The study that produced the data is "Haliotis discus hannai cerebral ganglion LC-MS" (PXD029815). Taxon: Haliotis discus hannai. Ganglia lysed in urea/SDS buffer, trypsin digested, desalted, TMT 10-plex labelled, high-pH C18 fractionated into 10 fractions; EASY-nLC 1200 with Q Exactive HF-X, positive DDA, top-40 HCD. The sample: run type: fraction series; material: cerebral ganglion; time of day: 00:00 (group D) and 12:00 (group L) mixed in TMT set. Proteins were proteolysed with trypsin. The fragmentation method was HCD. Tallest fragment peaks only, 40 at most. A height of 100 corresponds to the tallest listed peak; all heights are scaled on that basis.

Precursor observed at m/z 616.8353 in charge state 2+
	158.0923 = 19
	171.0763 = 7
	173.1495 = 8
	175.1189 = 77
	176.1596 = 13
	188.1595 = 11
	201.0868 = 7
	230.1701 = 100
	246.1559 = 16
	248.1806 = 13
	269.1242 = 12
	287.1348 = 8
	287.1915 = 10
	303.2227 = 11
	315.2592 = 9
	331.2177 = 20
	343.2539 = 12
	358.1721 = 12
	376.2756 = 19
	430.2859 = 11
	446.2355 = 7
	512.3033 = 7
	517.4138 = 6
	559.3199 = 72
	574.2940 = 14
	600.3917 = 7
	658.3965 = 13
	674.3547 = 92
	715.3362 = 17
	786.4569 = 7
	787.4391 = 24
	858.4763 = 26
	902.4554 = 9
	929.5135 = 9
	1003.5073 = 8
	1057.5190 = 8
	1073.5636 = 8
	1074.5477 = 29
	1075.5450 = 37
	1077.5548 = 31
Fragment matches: 158.0923 = y(1)-NH3, 175.1189 = y(1), 201.0868 = internal-AE, 230.1701 = tag ion, 287.1348 = y(2)-NH3, 303.2227 = a(1), 331.2177 = b(1), 358.1721 = y(3)-NH3, 430.2859 = b(2), 446.2355 = y(4), 674.3547 = b(4), 787.4391 = b(5), 858.4763 = b(6), 902.4554 = y(8), 929.5135 = b(7)
What it could be:
- (+229.16)-TVEDIAAER (confidence 90%)
Chemical formula: C49[13C]4H90N13[15N]O19 | Precursor mass error: -4.1 ppm | Share of listed intensity explained: 52% | Bonds covered: 7 of 8 | Source protein: Sodium/potassium-transporting ATPase subunit alpha (A0A386IQA3) | Order not fixed by the main ion series: E3-D4